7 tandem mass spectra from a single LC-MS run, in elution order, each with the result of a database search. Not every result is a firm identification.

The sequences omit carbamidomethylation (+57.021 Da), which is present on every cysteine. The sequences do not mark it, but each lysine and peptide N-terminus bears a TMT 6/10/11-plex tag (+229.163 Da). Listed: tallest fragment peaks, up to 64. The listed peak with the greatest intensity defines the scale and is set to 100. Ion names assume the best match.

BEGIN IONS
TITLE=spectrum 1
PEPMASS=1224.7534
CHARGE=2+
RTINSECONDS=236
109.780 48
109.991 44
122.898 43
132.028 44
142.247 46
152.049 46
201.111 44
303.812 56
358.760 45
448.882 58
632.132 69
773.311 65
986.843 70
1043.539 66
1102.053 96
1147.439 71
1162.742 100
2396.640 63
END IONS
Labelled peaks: nothing assigned
ID: unassigned

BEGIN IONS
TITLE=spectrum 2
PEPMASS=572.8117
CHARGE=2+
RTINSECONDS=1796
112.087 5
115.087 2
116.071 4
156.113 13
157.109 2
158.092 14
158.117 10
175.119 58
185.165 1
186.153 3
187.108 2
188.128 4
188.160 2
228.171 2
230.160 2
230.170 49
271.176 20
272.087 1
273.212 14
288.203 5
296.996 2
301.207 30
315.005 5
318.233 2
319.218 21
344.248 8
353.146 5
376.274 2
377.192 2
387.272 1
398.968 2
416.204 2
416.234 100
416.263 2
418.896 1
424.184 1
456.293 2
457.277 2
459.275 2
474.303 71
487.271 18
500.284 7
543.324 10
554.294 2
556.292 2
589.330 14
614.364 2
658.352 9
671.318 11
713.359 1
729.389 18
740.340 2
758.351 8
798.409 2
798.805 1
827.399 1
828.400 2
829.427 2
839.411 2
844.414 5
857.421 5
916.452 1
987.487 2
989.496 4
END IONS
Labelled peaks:
175.119	y1 +R
729.389	y6
844.414	y7 +D
301.207	b1 +A
416.234	b2 +D
157.109	y1-18
158.092	y1-17
273.212	a1
112.087	immonium R-17
230.170	whole tag
ID: ADLESPQR
Conf.: 50%

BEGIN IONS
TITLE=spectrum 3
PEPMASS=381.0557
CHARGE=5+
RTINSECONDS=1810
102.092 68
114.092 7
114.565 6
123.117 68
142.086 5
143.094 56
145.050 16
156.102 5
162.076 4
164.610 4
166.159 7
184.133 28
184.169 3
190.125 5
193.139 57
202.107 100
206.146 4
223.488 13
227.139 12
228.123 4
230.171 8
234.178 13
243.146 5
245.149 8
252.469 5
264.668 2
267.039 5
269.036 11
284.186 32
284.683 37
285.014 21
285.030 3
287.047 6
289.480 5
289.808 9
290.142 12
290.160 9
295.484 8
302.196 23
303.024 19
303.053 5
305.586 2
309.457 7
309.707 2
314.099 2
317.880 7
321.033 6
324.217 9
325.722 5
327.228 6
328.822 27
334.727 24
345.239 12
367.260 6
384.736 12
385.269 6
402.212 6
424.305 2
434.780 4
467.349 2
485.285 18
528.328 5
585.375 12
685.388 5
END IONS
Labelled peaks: nothing assigned
ID: none found

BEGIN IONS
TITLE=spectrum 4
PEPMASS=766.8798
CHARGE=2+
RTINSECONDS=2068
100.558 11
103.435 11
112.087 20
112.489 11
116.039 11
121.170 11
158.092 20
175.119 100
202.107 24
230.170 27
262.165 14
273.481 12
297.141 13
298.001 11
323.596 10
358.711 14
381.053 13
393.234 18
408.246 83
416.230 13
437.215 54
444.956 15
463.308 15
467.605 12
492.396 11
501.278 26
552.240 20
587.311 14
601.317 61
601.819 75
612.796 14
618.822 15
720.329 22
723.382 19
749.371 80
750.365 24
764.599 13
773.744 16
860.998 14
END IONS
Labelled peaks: nothing assigned
ID: unassigned

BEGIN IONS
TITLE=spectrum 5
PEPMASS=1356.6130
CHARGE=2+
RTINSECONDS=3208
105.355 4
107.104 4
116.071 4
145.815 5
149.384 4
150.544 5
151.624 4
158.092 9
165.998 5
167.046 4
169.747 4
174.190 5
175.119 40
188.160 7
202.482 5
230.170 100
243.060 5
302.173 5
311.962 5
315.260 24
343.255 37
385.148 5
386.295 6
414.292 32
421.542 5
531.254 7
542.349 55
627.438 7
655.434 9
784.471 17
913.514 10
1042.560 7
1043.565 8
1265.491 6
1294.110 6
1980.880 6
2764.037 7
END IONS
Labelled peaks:
175.119	y1 +R
343.255	b1 +I
414.292	b2 +A
542.349	b3 +Q
655.434	b4 +L
784.471	b5 +E
913.514	b6 +E
1042.560	b7 +E
158.092	y1-17
531.254	y5-64
315.260	a1
386.295	a2
627.438	a4
230.170	whole tag
1043.565	b7 iso1
ID: IAQLEEELEEEQGNM[+15.9949]EAM[+15.9949]SDR
Conf.: 90%
Modifications: oxidation on M15 and oxidation on M18 | Mass error: +0.4 ppm | Bond coverage: 8 of 20

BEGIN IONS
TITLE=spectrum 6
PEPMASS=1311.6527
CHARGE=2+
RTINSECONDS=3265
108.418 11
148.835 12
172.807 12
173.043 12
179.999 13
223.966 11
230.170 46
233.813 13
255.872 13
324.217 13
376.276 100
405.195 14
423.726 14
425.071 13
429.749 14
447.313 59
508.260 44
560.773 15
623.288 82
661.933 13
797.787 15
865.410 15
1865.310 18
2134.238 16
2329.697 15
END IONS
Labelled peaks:
376.276	y1 +K
447.313	y2 +A
508.260	b2 +YD
623.288	b3 +D
865.410	b5 +IE
230.170	whole tag
ID: YDDIEETNYFQQASELAK
Conf.: 90%
Modifications: only the fixed ones | Mass error: +0.2 ppm | Bond coverage: 5 of 17

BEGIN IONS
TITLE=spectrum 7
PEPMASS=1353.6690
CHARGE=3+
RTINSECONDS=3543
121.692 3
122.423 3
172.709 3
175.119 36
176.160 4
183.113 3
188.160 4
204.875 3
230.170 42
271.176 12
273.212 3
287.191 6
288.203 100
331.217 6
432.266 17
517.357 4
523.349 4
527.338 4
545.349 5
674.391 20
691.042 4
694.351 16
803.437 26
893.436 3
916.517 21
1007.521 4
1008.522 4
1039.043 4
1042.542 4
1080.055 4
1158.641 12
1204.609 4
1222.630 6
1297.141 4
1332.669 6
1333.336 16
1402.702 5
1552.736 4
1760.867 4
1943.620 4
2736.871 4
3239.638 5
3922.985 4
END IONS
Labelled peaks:
175.119	y1 +R
288.203	y2 +I
694.351	y6
1007.521	y9 +AIE
1552.736	y14
331.217	b1 +T
432.266	b2 +T
545.349	b3 +L
674.391	b4 +E
803.437	b5 +E
916.517	b6 +L
1158.641	b8 +LE
1402.702	b10 +ED
271.176	y2-17
527.338	b3-18
517.357	a3
230.170	whole tag
1008.522	y9 iso1
ID: TTLEELLEEDGEEKM[+15.9949]AVDISESEAIESGFDIR
Conf.: 90%
Modifications: oxidation on M15 | Mass error: +0.8 ppm | Bond coverage: 13 of 31

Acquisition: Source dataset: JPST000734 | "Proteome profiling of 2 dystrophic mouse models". The origin of the sample is Mus musculus. The proteins were cleaved with trypsin. Mass spectrometer: Q Exactive. Fragmentation method: HCD.